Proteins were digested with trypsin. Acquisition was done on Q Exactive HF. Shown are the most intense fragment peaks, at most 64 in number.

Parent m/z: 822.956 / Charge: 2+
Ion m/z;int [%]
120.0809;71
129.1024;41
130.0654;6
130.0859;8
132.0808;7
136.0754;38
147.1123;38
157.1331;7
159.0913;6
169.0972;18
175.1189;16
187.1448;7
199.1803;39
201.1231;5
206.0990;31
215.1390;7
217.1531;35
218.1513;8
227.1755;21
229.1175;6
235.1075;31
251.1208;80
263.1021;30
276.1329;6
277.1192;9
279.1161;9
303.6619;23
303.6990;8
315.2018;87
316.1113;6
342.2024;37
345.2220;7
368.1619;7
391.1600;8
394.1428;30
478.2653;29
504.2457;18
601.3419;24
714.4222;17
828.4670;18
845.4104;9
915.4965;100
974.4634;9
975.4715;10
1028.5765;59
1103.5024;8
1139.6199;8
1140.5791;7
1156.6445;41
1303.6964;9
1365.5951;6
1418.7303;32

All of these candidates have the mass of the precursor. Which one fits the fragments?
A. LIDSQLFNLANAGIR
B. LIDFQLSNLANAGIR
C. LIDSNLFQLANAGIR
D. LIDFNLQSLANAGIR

LIDFQLSNLANAGIR, choice B.

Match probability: 0.99
Matched peaks:
915.4965,y(9)
120.0809,Imm-F
1028.5765,y(10)
1156.6445,y(11)
199.1803,a(2)
342.2024,b(3)
1418.7303,y(13)
235.1075,DF-CO internal
263.1021,DF internal
601.3419,y(6)
227.1755,b(2)
504.2457,IDFQ internal
828.4670,y(8)
714.4222,y(7)
175.1189,y(1)
1303.6964,y(12)
391.1600,DFQ internal
1139.6199,y(11)-NH3
345.2220,y(3)
229.1175,ID internal
276.1329,FQ internal
201.1231,LS internal